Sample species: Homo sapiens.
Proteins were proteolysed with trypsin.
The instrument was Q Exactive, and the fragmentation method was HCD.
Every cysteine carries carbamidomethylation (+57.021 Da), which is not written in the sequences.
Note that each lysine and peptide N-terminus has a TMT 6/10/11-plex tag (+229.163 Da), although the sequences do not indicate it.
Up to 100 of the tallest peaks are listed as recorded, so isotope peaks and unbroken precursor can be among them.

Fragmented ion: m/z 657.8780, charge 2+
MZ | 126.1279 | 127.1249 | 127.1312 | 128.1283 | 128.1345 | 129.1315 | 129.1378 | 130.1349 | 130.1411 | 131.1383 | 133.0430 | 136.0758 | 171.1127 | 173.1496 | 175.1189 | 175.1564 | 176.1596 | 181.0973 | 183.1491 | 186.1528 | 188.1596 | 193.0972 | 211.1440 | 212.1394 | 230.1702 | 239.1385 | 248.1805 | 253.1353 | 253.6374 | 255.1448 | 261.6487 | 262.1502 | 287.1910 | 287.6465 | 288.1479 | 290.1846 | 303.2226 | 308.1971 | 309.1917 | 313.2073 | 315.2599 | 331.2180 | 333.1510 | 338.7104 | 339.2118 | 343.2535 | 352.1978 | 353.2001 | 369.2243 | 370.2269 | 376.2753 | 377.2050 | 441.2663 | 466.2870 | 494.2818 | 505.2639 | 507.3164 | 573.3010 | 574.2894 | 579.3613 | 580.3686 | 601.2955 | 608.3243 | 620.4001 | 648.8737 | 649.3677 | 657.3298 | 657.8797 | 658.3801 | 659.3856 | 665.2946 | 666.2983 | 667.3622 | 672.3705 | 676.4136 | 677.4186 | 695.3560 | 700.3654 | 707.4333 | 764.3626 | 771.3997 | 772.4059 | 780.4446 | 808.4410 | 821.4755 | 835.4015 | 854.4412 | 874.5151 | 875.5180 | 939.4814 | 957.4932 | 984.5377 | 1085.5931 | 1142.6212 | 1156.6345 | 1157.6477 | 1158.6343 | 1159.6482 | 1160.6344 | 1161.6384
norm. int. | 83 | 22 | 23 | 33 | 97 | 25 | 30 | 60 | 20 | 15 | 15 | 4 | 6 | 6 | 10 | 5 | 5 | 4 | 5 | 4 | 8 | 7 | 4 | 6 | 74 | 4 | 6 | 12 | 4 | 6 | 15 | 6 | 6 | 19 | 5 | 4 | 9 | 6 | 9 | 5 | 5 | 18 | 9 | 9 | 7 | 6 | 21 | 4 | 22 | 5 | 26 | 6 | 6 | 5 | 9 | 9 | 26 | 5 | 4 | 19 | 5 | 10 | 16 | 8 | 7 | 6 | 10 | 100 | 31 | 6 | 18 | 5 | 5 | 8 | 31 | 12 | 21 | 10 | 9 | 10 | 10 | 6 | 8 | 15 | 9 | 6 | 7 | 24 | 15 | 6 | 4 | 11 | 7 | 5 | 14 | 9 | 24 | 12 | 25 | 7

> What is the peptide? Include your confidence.
TYNSIMK (confidence 99%)

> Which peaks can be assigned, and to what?
  376.2753 y(1)
  507.3164 y(2)
  620.4001 y(3)
  707.4333 y(4)
  821.4755 y(5)
  984.5377 y(6)
  331.2180 b(1)
  494.2818 b(2)
  608.3243 b(3)
  695.3560 b(4)
  808.4410 b(5)
  939.4814 b(6)
  303.2226 a(1)
  466.2870 a(2)
  667.3622 a(4)
  780.4446 a(5)
  648.8737 precursor-H2O^2
  657.8797 precursor^2
  136.0758 imm(Y)
  230.1702 whole tag
  126.1279 tag reporter
  127.1249 tag reporter
  127.1312 tag reporter
  128.1283 tag reporter
  128.1345 tag reporter
  129.1315 tag reporter
  129.1378 tag reporter
  130.1349 tag reporter
  130.1411 tag reporter
  131.1383 tag reporter
  658.3801 precursor^2 isotope

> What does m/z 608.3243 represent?
Ion b(3) is the peak at m/z 608.3243: the first 3 residues (TYN), charge 1+.

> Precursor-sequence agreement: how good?
The calculated value is m/z 657.8782, and the resulting error is -0.3 ppm.